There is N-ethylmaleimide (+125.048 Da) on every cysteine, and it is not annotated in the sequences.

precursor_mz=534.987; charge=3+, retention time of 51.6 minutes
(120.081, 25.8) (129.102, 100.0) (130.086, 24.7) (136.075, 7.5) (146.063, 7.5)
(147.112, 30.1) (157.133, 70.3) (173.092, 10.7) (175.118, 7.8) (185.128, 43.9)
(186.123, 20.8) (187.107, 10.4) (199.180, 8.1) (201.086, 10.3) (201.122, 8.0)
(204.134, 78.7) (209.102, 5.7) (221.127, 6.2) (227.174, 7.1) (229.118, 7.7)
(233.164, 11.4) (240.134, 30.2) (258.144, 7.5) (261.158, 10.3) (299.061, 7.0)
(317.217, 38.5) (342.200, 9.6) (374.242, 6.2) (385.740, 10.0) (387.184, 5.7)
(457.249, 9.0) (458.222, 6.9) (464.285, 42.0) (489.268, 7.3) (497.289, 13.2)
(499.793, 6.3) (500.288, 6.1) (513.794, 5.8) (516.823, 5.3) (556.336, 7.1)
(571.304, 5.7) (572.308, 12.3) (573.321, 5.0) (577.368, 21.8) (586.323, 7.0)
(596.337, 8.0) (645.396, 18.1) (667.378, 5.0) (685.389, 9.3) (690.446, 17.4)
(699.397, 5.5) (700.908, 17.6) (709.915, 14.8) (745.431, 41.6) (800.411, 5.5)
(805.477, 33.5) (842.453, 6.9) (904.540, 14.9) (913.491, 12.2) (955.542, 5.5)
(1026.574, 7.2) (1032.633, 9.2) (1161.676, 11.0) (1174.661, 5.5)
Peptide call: LAEKEKVDLLFLGK
Match probability: 0.99
Elemental formula: C75H127N17O21; Theoretical neutral mass: 1601.9392 Da; Matched intensity: 86%; Bonds covered: 13 of 13; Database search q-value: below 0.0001; Measured neutral mass: 1601.939 Da
Annotation:
imm F	120.08
y1-H2O	129.10
y1-NH3	130.09
y1	147.11
a2	157.13
internal AE-CO	173.09
b2	185.13
y2-H2O	186.12
y2-NH3	187.11
internal LL-CO	199.18
internal AE	201.09
internal DL-CO	201.12
y2	204.13
internal LL	227.17
internal DL	229.12
internal LF-CO	233.16
internal EK-H2O	240.13
internal EK	258.14
internal LF	261.16
y3	317.22
internal DLL	342.20
internal LLF	374.24
internal EKE	387.18
b8++	457.25
internal AEKE	458.22
y4	464.29
internal DLLF	489.27
y13+++	497.29
b9++	513.79
y9++	516.82
b5	571.30
y5	577.37
y11++	645.40
y6	690.45
b6	699.40
y12-H2O++	700.91
y12++	709.92
y13++	745.43
y7	805.48
y8	904.54
b8	913.49
b9	1026.57
y9	1032.63
y10	1161.68

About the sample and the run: The sample material stems from Rattus norvegicus. Sample conditions: material: cardiac mitochondria; treatment: ex vivo ischemia-reperfusion; medium: hyperglycemic Krebs-Henseleit buffer. Protein cleavage by trypsin. The instrument in this experiment was Q Exactive HF.